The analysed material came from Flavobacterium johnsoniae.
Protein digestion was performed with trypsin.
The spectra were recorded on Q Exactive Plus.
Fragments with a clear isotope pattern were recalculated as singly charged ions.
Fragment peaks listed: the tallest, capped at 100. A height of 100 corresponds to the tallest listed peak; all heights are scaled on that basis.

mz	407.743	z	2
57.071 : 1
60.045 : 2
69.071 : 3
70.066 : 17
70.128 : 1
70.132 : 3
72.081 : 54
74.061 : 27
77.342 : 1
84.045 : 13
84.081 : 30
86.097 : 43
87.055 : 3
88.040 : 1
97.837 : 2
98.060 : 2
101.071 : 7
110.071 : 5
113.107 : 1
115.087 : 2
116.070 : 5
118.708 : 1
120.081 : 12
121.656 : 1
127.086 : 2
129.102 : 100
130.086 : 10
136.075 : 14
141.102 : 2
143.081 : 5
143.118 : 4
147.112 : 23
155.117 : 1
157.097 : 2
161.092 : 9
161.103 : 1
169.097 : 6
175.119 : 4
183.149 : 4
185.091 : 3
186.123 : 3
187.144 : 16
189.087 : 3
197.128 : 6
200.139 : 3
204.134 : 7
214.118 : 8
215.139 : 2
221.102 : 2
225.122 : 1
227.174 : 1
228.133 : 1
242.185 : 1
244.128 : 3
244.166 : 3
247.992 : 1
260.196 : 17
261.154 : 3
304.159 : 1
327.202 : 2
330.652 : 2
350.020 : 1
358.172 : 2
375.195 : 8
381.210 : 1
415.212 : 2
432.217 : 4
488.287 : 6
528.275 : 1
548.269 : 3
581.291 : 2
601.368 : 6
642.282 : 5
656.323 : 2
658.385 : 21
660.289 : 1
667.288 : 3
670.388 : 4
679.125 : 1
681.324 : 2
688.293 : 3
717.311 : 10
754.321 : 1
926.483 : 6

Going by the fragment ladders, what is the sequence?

The precursor, m/z 407.743 with charge state 2+, has neutral mass 813.471 Da.

y ladder, starting at 19.018 for water plus a proton, read from the C-terminus:
y1 147.112: +128.094 = K
y2 261.154: +114.042 = N
y3 375.195: +114.041 = N
y5 601.368: +226.173 = maybe L/I + L/I
y6 658.385: +57.017 = G
Last y ion to MH+: 156.09 = V with the terminal +57.02

b-ion ladder, read starting at the N-terminus, from a single proton (1.007):
b1 157.097: +156.090 = V with the terminal +57.02
b2 214.118: +57.021 = G
b3 327.202: +113.084 = L/I

From b 327.202, y 375.195 and the neutral mass: 113.09 = L/I

matched_peptide = [+57.0215]-VGLINNK; calculated_mass = 813.471 Da. The ladders do not distinguish L from I.

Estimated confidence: 0.90
Peak annotations:
m/z 72.081: immonium V
m/z 84.081: immonium K-NH3
m/z 86.097: immonium L/I
m/z 87.055: immonium N
m/z 129.102: a1
m/z 130.086: y1-NH3
m/z 147.112: y1
m/z 157.097: b1
m/z 186.123: a2
m/z 200.139: int. IN-CO
m/z 214.118: b2
m/z 227.174: int. LI
m/z 228.133: int. IN
m/z 244.128: y2-NH3
m/z 261.154: y2
m/z 327.202: b3
m/z 358.172: y3-NH3
m/z 375.195: y3
m/z 601.368: y5
m/z 658.385: y6